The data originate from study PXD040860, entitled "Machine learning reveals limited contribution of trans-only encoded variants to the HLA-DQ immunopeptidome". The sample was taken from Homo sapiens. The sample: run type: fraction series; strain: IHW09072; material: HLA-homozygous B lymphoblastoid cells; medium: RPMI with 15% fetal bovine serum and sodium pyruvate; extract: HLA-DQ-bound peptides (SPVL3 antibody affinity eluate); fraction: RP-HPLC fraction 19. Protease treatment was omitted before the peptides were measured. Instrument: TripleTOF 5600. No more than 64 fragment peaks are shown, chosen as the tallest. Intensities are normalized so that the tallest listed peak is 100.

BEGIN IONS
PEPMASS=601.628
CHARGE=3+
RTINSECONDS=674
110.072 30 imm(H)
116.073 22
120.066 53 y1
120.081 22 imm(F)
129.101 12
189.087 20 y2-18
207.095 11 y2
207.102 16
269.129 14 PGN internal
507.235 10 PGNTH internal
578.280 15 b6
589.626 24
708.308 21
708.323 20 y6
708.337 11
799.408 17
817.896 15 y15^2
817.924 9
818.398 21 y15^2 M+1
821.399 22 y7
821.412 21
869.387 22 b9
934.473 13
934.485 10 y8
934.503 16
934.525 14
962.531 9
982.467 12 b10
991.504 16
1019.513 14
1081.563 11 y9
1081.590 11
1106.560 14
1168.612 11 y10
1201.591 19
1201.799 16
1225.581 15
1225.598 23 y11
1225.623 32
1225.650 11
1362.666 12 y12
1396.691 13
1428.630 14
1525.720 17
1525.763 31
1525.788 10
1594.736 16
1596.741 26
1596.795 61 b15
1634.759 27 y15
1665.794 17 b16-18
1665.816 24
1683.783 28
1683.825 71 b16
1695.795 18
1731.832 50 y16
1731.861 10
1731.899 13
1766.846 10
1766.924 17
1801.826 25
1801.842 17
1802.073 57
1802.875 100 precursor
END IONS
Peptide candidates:
1. APGNTHGSFLIRESEST (near certain, 99%)
PTMs: none
Share of listed intensity explained: 49%
Backbone bonds with an ion: 11 of 16
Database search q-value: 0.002
From protein: Tyrosine-protein kinase Lck (LCK, P06239)
Neutral mass: 1801.862 Da
Stretches of unproven order: G3-T5, R12-E15